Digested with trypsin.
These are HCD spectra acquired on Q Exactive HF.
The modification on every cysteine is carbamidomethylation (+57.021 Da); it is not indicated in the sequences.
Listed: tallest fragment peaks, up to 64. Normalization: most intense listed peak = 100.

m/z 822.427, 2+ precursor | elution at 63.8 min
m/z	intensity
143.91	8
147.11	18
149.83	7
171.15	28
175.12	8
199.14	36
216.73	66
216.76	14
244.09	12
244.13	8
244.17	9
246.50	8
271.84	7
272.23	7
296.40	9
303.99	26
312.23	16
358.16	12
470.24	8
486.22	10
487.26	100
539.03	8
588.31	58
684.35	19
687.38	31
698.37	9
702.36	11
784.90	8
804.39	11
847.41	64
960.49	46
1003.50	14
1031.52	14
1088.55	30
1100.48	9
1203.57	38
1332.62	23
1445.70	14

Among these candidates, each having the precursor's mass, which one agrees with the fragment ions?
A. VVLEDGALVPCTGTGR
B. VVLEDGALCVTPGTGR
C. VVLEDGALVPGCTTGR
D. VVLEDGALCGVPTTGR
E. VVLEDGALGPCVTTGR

B

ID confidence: firm
Peak identities:
a2 171.15
y1 175.12
b2 199.14
int DGA 244.09
b3 312.23
int LED 358.16
y5 487.26
y6 588.31
b7 684.35
y7 687.38
y8 847.41
y9 960.49
y10 1031.52
y11 1088.55
y12 1203.57
y13 1332.62
y14 1445.70